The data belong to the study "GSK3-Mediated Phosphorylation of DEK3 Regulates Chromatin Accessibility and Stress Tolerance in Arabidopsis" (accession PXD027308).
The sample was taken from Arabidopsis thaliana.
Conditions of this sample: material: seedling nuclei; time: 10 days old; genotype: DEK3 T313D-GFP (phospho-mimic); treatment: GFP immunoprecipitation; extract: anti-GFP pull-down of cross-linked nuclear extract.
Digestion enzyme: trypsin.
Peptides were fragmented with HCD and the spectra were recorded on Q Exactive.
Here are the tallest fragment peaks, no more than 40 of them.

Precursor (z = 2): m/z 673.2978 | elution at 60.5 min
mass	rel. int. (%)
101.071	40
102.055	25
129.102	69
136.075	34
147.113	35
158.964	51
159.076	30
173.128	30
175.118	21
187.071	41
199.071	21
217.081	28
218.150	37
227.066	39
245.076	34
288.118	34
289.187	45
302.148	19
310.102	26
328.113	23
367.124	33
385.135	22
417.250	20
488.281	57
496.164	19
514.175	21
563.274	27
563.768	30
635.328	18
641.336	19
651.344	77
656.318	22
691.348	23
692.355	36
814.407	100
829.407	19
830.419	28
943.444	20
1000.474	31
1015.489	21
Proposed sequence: EDTGEYYAQAAK
Confidence: 99%
Modified residues: none | Elemental formula: C58H84N14O23 | Calculated mass: 1344.5834 Da | Precursor mass error: -1.7 ppm | Bond coverage: 10 of 11 | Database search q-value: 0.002 | From protein: Uncharacterized protein (At4g21020, A0A654FRA3)
Peaks accounted for: [(814.41, "y7"), (651.34, "y6"), (129.10, "y1-H2O"), (488.28, "y5"), (289.19, "y3"), (187.07, "int(GE)"), (101.07, "Q immonium"), (227.07, "b2-H2O"), (218.15, "y2"), (147.11, "y1"), (245.08, "b2"), (136.08, "Y immonium"), (288.12, "int(TGE)"), (1000.47, "y9"), (159.08, "int(TG)"), (217.08, "a2"), (102.06, "a1"), (328.11, "b3-H2O"), (385.14, "b4-H2O"), (514.18, "b5-H2O"), (417.25, "y4"), (943.44, "y8")]